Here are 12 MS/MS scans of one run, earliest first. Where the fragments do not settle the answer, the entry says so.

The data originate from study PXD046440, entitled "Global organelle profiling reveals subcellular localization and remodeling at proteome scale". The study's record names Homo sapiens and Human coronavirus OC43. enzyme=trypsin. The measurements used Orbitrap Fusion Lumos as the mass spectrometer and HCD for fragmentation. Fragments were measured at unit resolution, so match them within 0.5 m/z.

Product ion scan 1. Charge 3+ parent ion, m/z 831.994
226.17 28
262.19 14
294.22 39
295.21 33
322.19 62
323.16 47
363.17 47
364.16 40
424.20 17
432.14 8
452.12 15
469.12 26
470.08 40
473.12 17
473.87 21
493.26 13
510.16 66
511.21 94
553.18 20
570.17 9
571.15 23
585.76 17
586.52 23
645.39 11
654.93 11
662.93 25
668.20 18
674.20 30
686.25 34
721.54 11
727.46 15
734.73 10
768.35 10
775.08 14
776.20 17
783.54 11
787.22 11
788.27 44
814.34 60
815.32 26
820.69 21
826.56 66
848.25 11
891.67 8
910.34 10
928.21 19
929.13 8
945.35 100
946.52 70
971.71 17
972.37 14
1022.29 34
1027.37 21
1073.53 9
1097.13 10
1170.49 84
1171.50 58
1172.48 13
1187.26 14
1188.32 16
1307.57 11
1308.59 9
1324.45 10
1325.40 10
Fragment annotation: 432.14 y3, 945.35 y7, 1073.53 y8, 1170.49 y9, 1307.57 y10, 734.73 y11^2, 891.67 y14^2, 971.71 y15^2, 1022.29 y16^2, 727.46 y17^3, 452.12 b4, 553.18 b5, 928.21 b8, 1027.37 b9, 1187.26 b10, 1324.45 b11, 662.93 b11^2, 910.34 b8-18, 848.25 y6 or y13^2, 929.13 b8 iso1, 946.52 y7 iso1, 1171.50 y9 iso1, 1308.59 y10 iso1, 1325.40 b11 iso1
Best candidate: C(cam)GN(-nh3)HTC(cam)SQVC(cam)HPQPC(cam)QQC(cam)PR (confidence 0.70); alternatively something unlisted (confidence 0.30)
Neutral mass: 2492.960 Da

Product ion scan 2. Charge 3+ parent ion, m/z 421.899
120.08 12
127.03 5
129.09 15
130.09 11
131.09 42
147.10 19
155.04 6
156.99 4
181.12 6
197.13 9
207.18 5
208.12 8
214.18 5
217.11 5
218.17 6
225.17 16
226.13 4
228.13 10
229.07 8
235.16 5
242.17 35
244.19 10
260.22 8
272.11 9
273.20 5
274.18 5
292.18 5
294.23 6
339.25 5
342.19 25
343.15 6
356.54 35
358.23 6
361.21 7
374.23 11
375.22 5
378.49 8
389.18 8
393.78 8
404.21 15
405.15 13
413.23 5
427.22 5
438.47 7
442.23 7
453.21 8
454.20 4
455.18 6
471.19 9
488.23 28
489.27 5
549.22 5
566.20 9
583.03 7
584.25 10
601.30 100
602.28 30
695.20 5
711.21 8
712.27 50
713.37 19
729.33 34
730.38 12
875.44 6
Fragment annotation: 147.10 y1, 218.17 y2, 549.22 y5, 339.25 y6^2, 875.44 y8, 438.47 y8^2, 584.25 y11^2, 155.04 b2, 389.18 b4, 294.23 b6^2, 358.23 b7^2, 488.23 b9^2, 129.09 y1-18, 272.11 y3-17, 120.08 immonium F
Best candidate: PGPHPTQFLAAK (confidence 0.90); alternatively LEYEQLLDIK (confidence 0.05)
Calculated monoisotopic mass: 1262.6772 Da | Species: Homo sapiens | Neutral mass: 1262.675 Da | Residues the ladder does not order: P3-H4, P5-T6, F8-L9

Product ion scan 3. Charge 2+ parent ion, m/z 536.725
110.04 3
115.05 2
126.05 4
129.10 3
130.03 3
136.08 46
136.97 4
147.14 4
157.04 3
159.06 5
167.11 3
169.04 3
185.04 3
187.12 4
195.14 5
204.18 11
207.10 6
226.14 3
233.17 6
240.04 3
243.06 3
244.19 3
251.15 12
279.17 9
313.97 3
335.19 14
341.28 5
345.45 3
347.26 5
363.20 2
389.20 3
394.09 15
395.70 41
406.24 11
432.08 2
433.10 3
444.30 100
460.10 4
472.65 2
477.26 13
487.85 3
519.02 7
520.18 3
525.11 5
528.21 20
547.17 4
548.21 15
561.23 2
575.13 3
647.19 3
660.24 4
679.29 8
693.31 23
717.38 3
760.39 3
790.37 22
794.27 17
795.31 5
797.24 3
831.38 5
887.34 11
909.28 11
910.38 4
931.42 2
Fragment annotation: 147.14 y1, 335.19 y2, 406.24 y3, 477.26 y4, 548.21 y5, 679.29 y6, 794.27 y7, 909.28 y8, 279.17 b2, 394.09 b3, 525.11 b4, 129.10 y1-18, 389.20 y3-17, 251.15 a2, 795.31 y7 iso1, 910.38 y8 iso1
Best candidate: YDDMAAAM(cam)K (confidence 0.70); alternatively something unlisted (confidence 0.30)
Neutral mass: 1071.435 Da

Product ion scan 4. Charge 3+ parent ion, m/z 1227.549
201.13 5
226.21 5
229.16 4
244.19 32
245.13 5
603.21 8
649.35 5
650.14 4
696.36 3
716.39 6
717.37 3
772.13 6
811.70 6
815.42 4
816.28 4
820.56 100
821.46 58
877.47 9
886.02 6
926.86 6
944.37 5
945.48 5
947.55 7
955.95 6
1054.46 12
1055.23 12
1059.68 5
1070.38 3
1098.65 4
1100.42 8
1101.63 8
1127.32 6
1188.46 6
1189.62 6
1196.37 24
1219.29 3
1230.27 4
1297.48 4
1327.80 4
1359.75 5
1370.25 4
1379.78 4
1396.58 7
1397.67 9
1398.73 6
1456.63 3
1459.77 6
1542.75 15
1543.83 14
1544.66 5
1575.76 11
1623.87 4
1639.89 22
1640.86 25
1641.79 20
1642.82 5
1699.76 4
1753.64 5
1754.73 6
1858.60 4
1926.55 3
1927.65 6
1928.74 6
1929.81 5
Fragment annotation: 244.19 y2, 1059.68 y10, 1188.46 y11, 1542.75 y15, 772.13 y15^2, 1639.89 y16, 820.56 y16^2, 877.47 y17^2, 229.16 b2, 716.39 b6, 1100.42 b9, 1927.65 b17, 226.21 y2-18, 696.36 y7-18, 947.55 y19-18^2, 201.13 a2, 1543.83 y15 iso1, 1928.74 b17 iso1
Best candidate: DLDENEVERPEEENASANPPSGIEDETAENGVPK (confidence 0.90)
Calculated monoisotopic mass: 3679.6245 Da | Species: Homo sapiens | Neutral mass: 3679.625 Da | Residues the ladder does not order: D1-L2, D3-E6, V7-R9, P10-A17, P20-I23, D25-V32, P33-K34

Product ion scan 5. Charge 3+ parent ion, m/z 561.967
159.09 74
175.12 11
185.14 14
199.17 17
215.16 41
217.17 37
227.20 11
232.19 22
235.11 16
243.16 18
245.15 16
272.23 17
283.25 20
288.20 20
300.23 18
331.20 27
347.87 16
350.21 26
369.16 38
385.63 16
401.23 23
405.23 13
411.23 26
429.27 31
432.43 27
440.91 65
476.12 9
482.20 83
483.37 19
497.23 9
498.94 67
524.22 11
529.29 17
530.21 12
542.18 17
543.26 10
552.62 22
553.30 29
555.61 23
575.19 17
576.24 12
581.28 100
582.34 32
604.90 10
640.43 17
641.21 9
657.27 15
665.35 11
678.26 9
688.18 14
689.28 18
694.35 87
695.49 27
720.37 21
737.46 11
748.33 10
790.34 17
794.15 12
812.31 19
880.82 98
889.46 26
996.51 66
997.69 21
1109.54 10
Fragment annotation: 175.12 y1, 401.23 y3, 529.29 y4, 657.27 y5, 996.51 y8, 498.94 y8^2, 1109.54 y9, 555.61 y9^2, 604.90 y10^2, 720.37 y12^2, 794.15 y13^2, 245.15 b2, 405.23 b3, 476.12 b4, 575.19 b5, 688.18 b6, 227.20 b2-18, 217.17 a2, 640.43 y11^2 or y5-17, 997.69 y8 iso1
Best candidate: PFC(cam)AVLPEIQKPER (confidence 0.99)
Calculated monoisotopic mass: 1682.8814 Da | Species: Homo sapiens | Neutral mass: 1682.879 Da | Residues the ladder does not order: P7-I9, P12-E13

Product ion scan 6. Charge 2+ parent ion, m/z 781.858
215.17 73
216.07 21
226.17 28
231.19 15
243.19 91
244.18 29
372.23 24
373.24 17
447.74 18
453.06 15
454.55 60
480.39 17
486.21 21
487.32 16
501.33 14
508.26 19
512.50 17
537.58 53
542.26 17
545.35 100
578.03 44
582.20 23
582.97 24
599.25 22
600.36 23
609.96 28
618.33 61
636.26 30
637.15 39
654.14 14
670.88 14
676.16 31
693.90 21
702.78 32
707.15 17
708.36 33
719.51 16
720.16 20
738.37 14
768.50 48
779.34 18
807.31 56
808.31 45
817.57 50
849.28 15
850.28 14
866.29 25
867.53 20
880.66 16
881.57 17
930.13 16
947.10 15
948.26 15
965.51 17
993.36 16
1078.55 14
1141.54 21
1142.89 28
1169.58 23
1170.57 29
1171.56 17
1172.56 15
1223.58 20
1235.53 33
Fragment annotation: 231.19 y2, 707.15 y6, 243.19 b2, 372.23 b3, 486.21 b4, 599.25 b5, 508.26 y5-98, 738.37 y7-98, 866.29 y8-98, 582.20 b5-17, 215.17 a2
Best candidate: LEENLQETHS(ph)AVL (confidence 0.25); alternatively LEENLQET(ph)HSAVL (confidence 0.10); alternatively something unlisted (confidence 0.65)
Neutral mass: 1561.701 Da

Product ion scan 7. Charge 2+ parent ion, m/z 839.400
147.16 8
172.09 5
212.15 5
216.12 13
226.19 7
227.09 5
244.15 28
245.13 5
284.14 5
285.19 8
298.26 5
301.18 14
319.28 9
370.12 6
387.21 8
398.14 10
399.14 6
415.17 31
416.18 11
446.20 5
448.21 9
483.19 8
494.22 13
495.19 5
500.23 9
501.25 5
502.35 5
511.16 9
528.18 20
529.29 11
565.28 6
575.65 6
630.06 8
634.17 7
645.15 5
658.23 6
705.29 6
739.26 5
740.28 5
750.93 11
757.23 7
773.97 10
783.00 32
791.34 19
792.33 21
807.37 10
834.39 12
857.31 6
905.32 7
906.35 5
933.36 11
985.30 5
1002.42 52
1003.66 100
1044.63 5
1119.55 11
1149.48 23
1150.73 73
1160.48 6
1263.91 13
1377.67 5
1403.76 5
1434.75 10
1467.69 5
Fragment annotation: 147.16 y1, 319.28 y3, 448.21 y4, 634.17 y5, 705.29 y6, 834.39 y7, 933.36 y8, 1119.55 y9, 1467.69 y12, 783.00 y13^2, 298.26 b3, 1044.63 b9, 301.18 y3-18, 773.97 y13-18^2
Best candidate: IPSNM(ox)WVEAWETAK (confidence 0.90)
Calculated monoisotopic mass: 1676.7868 Da | Species: Homo sapiens | Neutral mass: 1676.785 Da | Residues the ladder does not order: N4-M5, T12-A13

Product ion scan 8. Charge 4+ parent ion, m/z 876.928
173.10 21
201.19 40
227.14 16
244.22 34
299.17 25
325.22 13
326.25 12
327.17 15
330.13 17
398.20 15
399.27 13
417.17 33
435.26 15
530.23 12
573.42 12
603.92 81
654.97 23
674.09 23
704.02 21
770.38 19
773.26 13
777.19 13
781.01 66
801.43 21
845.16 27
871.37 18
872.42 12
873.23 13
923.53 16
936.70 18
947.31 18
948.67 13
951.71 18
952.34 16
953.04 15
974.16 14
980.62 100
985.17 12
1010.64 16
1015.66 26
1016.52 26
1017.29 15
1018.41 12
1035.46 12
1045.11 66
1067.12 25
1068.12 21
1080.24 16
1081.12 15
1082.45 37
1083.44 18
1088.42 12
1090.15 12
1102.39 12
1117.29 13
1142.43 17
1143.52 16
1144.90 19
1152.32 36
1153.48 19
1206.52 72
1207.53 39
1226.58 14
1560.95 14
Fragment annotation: 244.22 y2, 770.38 y7, 951.71 y18^2, 1015.66 y20^2, 201.19 b2, 330.13 b3, 530.23 b11^2, 674.09 b14^2, 773.26 b17^2, 227.14 y2-17, 1142.43 b12-18, 173.10 a2, 845.16 y15^2 or y26^3
Best candidate: AEEAGEGRGDSTGEAGAGGGVEPSLEHLLDIQGLPK picked at isotope +1 (confidence 0.85); alternatively something unlisted (confidence 0.15)
Calculated monoisotopic mass: 3502.6812 Da | Species: Homo sapiens | Neutral mass: 3503.683 Da (M+1 peak) | Residues the ladder does not order: A1-E2, A4-S11, T12-E14, A15-G16, G19-L29, D30-L34, P35-K36

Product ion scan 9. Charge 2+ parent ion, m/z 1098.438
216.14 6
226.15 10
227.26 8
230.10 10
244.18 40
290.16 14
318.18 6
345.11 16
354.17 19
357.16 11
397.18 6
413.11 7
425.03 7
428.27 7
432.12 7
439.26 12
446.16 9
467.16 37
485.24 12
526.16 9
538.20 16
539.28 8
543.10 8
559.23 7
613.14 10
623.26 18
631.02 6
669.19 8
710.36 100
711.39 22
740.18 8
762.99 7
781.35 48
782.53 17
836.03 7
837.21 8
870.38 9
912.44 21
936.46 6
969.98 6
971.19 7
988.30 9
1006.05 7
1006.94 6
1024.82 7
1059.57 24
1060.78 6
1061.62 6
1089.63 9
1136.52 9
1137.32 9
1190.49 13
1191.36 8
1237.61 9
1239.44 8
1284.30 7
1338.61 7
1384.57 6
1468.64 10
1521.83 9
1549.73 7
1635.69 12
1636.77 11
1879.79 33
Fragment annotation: 244.18 y2, 357.16 y3, 428.27 y4, 485.24 y5, 613.14 y7, 710.36 y8, 781.35 y9, 912.44 y10, 1059.57 y11, 1190.49 y12, 1635.69 y15, 230.10 b2, 345.11 b3, 432.12 b4, 762.99 b7, 1006.05 b8, 1284.30 b10, 226.15 y2-18, 467.16 y5-18, 538.20 y6-18, 543.10 b5-18, 631.02 b6-17, 988.30 b8-18, 1089.63 precursor-18^2, 711.39 y8 iso1, 782.53 y9 iso1, 1191.36 y12 iso1, 1636.77 y15 iso1
Best candidate: DNDSESDY(ph)MFMAPGAGAIPK (confidence 0.70); alternatively DNDSES(ph)DYMFMAPGAGAIPK (confidence 0.25); alternatively DNDS(ph)ESDYMFMAPGAGAIPK (confidence 0.05)
Species: Homo sapiens | Neutral mass: 2194.861 Da

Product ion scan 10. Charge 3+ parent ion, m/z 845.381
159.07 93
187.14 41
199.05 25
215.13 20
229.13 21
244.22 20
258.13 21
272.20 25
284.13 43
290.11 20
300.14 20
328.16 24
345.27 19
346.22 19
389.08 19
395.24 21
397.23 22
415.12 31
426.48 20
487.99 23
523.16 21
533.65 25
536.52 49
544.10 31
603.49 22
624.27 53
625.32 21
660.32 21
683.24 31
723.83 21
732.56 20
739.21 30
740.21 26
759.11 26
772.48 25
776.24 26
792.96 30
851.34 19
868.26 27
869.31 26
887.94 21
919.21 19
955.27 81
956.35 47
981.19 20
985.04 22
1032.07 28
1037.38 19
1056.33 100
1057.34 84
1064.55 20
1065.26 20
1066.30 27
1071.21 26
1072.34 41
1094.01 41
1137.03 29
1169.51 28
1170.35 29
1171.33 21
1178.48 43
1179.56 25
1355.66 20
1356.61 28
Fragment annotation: 395.24 y3, 523.16 y5, 624.27 y6, 739.21 y7, 868.26 y8, 955.27 y9, 1056.33 y10, 1169.51 y11, 1355.66 y12, 776.24 b7, 1065.26 b9, 1178.48 b10, 683.24 b11^2, 199.05 b2-17, 919.21 b8-17, 159.07 immonium W, 625.32 y6 iso1, 956.35 y9 iso1, 1057.34 y10 iso1, 1179.56 b10 iso1
Best candidate: QSFQEGVC(cam)EIWLTSEDTGAYGR picked at isotope +1 (confidence 0.99)
Calculated monoisotopic mass: 2532.1227 Da | Species: Homo sapiens | Neutral mass: 2533.121 Da (M+1 peak) | Residues the ladder does not order: Q1-V7, C8-E9, G18-A19, Y20-R22

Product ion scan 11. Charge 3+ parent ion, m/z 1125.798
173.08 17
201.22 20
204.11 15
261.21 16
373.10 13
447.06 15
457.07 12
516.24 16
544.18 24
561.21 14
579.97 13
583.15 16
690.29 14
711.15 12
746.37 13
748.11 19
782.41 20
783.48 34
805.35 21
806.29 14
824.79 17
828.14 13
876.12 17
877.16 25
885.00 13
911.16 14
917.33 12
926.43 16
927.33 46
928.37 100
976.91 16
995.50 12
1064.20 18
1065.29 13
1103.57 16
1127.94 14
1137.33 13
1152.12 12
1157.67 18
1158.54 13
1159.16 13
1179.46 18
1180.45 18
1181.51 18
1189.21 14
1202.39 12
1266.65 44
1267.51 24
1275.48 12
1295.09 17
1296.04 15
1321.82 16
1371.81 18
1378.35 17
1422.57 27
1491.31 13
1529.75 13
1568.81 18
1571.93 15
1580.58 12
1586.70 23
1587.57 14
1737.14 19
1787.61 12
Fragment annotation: 261.21 y2, 447.06 y4, 561.21 y5, 690.29 y6, 805.35 y7, 876.12 y8, 1179.46 y11, 1266.65 y12, 544.18 y5-17, 1064.20 y20^2 or y10, 806.29 y7 iso1, 1267.51 y12 iso1
Best candidate: SSEYSDDFDSDEIVSLGDFSDTSADENSVNK picked at isotope +1 (confidence 0.90)
Calculated monoisotopic mass: 3373.3754 Da | Species: Homo sapiens | Neutral mass: 3374.372 Da (M+1 peak) | Residues the ladder does not order: S1-F19, D21-S23, S28-V29, N30-K31

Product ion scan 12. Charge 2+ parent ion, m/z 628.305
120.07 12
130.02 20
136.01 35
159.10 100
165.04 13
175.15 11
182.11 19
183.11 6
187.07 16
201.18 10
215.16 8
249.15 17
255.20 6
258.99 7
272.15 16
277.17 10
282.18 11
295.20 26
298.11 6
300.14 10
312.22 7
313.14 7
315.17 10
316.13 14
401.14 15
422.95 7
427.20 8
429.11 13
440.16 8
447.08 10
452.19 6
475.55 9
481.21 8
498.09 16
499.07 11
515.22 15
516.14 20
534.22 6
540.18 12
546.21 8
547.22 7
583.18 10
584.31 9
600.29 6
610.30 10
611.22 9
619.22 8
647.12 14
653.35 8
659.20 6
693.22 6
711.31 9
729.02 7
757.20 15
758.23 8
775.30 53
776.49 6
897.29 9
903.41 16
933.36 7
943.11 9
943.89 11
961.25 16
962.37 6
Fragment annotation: 182.11 y1, 295.20 y2, 481.21 y3, 447.08 b4, 534.22 b5, 647.12 b6, 775.30 b7, 961.25 b8, 258.99 b2-18, 316.13 b3-18, 429.11 b4-18, 516.14 b5-18, 757.20 b7-18, 249.15 a2, 933.36 a8, 277.17 b2 or y2-18, 619.22 precursor-18^2, 136.01 immonium Y, 159.10 immonium W, 758.23 b7-18 iso1, 776.49 b7 iso1
Best candidate: EM(ox)GLSLQWLY (confidence 0.99)
Calculated monoisotopic mass: 1254.5955 Da | Species: Homo sapiens | Neutral mass: 1254.595 Da | Residues the ladder does not order: E1-L4